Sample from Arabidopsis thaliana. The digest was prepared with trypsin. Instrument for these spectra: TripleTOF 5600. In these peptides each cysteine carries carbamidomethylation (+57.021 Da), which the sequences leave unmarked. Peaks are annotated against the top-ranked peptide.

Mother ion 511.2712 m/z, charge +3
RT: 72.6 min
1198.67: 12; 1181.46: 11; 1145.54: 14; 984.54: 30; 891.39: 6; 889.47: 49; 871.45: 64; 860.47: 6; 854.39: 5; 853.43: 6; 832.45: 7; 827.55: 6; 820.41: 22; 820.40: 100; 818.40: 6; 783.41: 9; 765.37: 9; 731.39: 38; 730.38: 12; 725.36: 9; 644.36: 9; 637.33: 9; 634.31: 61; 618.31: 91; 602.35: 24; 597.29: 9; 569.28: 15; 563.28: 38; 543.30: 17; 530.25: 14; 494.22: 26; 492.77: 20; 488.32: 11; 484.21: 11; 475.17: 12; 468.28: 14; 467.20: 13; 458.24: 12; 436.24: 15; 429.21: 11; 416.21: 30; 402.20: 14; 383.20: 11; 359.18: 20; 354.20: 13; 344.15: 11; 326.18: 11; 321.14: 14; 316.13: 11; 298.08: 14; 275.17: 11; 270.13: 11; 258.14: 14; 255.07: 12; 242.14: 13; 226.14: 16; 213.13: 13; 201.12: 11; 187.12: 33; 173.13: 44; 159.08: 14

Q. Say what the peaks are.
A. 275.17 (y2), 618.31 (y5), 731.39 (y6), 832.45 (y7), 889.47 (y8), 429.21 (b4), 530.25 (b5), 258.14 (y2-NH3), 871.45 (y8-H2O), 436.24 (y8-H2O^2), 984.54 (y9-H2O), 492.77 (y9-H2O^2), 543.30 (y10-H2O^2), 1198.67 (y11-H2O), 783.41 (b8-H2O), 344.15 (internal IDD)

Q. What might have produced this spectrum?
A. EGELTIGTIDDIQK (99%)